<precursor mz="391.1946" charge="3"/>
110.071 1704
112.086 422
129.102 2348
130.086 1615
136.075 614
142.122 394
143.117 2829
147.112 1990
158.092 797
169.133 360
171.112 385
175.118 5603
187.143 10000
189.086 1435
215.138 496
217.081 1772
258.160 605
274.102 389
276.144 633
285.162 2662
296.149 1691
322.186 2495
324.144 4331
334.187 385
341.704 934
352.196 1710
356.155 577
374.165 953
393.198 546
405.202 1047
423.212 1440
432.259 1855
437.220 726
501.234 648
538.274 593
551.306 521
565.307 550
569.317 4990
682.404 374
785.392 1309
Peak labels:
y1+ +R	175.118
y2+ +F	322.186
y4+ +KD	565.307
y6+ +GY	785.392
y6++	393.198
y8++ +SE	501.234
b2+ +AV	171.112
y1-NH3+	158.092
a2+	143.117
int. SEG	274.102
imm(R-NH3)	112.086
imm(Y)	136.075
Candidate sequences:
1) AVSEGYKDFR: confident
Precursor mass error: -4.2 ppm | Backbone bonds with an ion: 5 of 9 | Taxon: Homo sapiens | Order not shown by the fragments: A1-V2, S3-E4, G5-Y6, K7-D8

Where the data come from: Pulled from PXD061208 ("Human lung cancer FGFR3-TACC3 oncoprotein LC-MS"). The sample material stems from Homo sapiens. Sample conditions: strain: A549; material: cell lysate immunoprecipitate; genotype: FGFR3 overexpression; extract: anti-FLAG immunoprecipitation. Proteolysis was carried out with trypsin. Spectra were recorded on Orbitrap Exploris 480 using HCD fragmentation.